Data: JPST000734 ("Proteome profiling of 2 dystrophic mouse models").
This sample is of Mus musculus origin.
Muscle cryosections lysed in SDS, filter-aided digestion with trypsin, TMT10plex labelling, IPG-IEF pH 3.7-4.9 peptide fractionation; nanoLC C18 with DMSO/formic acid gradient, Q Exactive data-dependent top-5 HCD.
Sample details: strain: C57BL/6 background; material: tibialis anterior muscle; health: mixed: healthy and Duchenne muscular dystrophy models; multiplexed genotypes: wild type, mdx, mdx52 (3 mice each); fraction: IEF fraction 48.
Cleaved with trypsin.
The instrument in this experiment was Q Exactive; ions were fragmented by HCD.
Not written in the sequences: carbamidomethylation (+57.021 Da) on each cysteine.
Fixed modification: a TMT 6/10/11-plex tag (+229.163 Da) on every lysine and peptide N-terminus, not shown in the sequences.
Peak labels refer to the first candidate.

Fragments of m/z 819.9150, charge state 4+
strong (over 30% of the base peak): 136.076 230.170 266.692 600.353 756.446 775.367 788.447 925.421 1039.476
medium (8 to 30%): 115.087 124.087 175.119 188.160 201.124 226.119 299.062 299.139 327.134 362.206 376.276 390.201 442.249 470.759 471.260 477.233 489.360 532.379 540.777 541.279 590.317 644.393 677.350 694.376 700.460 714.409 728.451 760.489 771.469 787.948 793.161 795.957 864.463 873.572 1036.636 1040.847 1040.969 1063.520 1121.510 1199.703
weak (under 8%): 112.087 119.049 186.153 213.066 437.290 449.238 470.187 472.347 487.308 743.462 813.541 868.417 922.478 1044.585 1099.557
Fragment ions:
* 175.12 = y1 +R
* 532.38 = y2 +K
* 266.69 = y2++
* 760.49 = y4 +VE
* 873.57 = y5 +I
* 437.29 = y5++
* 1036.64 = y6 +Y
* 1199.70 = y7 +Y
* 600.35 = y7++
* 714.41 = y9++ +ID
* 864.46 = y13++
* 390.20 = b1 +C
* 477.23 = b2 +S
* 590.32 = b3 +L
* 677.35 = b4 +S
* 540.78 = b7++ +W(+3.99)GR
* 775.37 = b11++
* 925.42 = b15++
* 1039.48 = b17++ +ID
* 644.39 = y3-NH3
* 743.46 = y4-NH3
* 1063.52 = b7-NH3
* 362.21 = a1
* 449.24 = a2
* 201.12 = internal SL
* 226.12 = internal PQ
* 299.14 = internal YY-CO
* 327.13 = internal YY
* 470.19 = internal PQED
* 487.31 = internal EK
* 112.09 = immonium R-NH3
* 136.08 = immonium Y
* 230.17 = intact tag
* 541.28 = b7++ M+1
Peptide matches:
#1 CSLSW(+3.99)GRPQEDGGADIDYYIVEKR 85%
#2 none of these 15%
Chemical formula: C137[13C]8H224N36[15N]2O46S
Calculated monoisotopic mass: 3275.6287 Da
Explained intensity: 66%
Protein: Titin (Ttn, A2ASS6)
Residues: 27689-27712
Taxon: Mus musculus
Order not shown by the fragments: W5-R7, P8-D11, G12-D15, I16-D17, V21-E22